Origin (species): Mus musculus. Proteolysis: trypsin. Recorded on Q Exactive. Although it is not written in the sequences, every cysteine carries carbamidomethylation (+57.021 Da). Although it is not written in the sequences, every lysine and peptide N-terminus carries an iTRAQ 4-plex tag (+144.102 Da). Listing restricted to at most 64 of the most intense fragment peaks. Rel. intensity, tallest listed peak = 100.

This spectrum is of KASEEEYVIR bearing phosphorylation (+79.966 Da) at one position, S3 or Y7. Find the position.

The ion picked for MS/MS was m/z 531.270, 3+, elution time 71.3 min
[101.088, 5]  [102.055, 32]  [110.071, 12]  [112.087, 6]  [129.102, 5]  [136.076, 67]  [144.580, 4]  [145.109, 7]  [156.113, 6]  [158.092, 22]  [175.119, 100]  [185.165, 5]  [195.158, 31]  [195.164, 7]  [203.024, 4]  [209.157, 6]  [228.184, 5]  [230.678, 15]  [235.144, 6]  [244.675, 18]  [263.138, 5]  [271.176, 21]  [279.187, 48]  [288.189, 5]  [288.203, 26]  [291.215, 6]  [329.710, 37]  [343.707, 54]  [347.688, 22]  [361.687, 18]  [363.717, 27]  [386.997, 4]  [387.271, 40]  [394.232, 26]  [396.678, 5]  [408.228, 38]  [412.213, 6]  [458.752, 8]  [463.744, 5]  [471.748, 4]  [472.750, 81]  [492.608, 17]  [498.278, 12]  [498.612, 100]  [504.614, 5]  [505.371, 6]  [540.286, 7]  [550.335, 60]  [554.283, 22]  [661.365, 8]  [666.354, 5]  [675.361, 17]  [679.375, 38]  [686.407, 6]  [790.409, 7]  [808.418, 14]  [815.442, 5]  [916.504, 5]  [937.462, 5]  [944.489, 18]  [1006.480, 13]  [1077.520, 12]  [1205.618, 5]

With the modification on S3 there is a fit to y4 at 550.335, y5 at 679.375 and y6 at 808.418; with it on Y7 there is not. The peptide is KAS[Phospho]EEEYVIR, with the modification on S3.

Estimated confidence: very high
Assignments: 175.119 (y1) | 498.612 (parent-H3PO4+++) | 472.750 (b6-H3PO4++) | 136.076 (imm Y) | 550.335 (y4) | 343.707 (b4-H3PO4++) | 279.187 (b3-H3PO4++) | 387.271 (y3) | 408.228 (b5-H3PO4++) | 679.375 (y5) | 102.055 (imm E) | 288.203 (y2) | 554.283 (b7-H3PO4++) | 158.092 (y1-NH3) | 271.176 (y2-NH3) | 244.675 (b2++) | 944.489 (b6-H3PO4) | 808.418 (y6) | 1006.480 (y8-H3PO4) | 1077.520 (y9-H3PO4) | 661.365 (y5-H2O) | 790.409 (y6-H2O) | 145.109 (intact tag) | 209.157 (b1++) | 235.144 (internal-YV-CO) | 112.087 (imm R-NH3) | 686.407 (b4-H3PO4) | 937.462 (y7) | 263.138 (internal-YV) | 815.442 (b5-H3PO4)